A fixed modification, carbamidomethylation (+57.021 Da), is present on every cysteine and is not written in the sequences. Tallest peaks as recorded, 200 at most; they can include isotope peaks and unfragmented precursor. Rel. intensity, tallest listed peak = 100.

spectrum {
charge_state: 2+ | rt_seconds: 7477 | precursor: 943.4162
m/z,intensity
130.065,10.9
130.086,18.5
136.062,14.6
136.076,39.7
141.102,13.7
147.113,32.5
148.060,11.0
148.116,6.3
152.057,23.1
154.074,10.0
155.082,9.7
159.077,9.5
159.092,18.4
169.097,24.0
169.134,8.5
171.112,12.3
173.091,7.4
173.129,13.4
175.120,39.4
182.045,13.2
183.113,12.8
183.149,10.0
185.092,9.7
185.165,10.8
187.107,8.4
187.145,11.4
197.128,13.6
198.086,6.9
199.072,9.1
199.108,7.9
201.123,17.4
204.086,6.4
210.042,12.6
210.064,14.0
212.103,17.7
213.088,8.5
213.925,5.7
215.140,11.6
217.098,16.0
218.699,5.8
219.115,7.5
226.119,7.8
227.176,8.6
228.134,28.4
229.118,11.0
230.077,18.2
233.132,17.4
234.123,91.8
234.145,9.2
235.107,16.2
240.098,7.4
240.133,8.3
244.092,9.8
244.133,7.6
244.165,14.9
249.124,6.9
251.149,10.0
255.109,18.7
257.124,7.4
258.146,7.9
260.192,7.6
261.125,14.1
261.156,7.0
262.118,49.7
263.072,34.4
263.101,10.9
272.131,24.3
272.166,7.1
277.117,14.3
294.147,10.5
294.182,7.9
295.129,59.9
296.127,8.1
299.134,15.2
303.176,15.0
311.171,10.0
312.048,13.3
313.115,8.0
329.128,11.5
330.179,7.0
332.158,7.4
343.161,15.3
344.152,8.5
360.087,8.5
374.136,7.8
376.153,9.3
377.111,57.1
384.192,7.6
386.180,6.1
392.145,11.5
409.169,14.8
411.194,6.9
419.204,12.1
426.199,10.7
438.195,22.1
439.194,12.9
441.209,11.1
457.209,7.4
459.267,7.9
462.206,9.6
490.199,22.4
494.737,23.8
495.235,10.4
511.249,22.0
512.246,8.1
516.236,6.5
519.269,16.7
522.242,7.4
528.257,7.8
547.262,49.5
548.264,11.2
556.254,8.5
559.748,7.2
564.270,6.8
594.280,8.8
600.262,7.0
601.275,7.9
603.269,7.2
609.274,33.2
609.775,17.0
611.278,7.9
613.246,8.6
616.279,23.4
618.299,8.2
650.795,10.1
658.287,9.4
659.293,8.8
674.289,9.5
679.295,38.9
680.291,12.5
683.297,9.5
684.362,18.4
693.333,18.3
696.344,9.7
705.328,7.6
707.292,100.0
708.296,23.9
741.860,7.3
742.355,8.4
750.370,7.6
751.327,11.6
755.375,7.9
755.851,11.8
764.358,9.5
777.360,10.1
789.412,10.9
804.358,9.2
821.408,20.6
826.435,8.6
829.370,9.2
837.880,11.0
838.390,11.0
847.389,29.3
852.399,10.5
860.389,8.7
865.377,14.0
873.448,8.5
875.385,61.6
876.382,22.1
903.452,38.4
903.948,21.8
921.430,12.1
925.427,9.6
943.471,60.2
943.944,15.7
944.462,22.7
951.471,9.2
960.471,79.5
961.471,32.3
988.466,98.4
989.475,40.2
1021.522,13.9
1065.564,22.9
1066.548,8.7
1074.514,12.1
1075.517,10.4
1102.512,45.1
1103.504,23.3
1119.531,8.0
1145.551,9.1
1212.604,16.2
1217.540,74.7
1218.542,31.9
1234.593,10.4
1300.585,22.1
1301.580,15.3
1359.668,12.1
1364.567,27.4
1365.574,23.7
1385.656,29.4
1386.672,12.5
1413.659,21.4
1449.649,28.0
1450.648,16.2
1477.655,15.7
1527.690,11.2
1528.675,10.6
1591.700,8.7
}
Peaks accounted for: y1+ +E = 148.060, y2+ +F = 295.129, y3+ +N = 409.169, b3+ +DRF = 419.204, b4+ +Q = 547.262, b5+ +C = 707.292, b7+ +PA = 875.385, b7++ = 438.195, b8+ +I = 988.466, b8++ = 494.737, b9+ +N = 1102.512, b10+ +D = 1217.540, b10++ = 609.274, b11+ +M(ox) = 1364.567, b12+ +I = 1477.655, b13+ +N = 1591.700, y2-H2O+ = 277.117, y3-NH3+ = 392.145, b2-NH3+ = 255.109, b10-H2O++ = 600.262, b12-CH4SO+ = 1413.659, b13-CH4SO+ = 1527.690, a4+ = 519.269, a5+ = 679.295, a7+ = 847.389, a8+ = 960.471, a9+ = 1074.514, internal-CPA = 329.128, internal-IND = 343.161, internal-DM(ox)I = 376.153, internal-NDM(ox) = 377.111, internal-INDM(ox) = 490.199, internal-PAIND = 511.249, internal-M(ox)INF = 522.242, internal-PAINDM(ox) = 658.287, b8++ 13C = 495.235, b4+ 13C = 548.264, b10++ 13C = 609.775, b5+ 13C = 708.296, b7+ 13C = 876.382, a8+ 13C = 961.471, b8+ 13C = 989.475, a9+ 13C = 1075.517, b10+ 13C = 1218.542, b11+ 13C = 1365.574
Top hit: DRFQCPAINDM(ox)INFE
Certainty: 99%
Modified residues: oxidation on M11
Error: +2.3 ppm
Protein: Tyramine beta-hydroxylase (tbh-1, Q9XTQ6)
Residues: 643-657
Observed mass: 1884.818 Da
Order taken from the database: D1-F3, P6-A7

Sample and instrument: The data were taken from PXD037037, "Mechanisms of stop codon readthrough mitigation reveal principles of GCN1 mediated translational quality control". Organisms in this study: Caenorhabditis elegans and Homo sapiens. Protein digestion was performed with trypsin. Fragmentation was carried out by HCD, with Q Exactive HF as the instrument.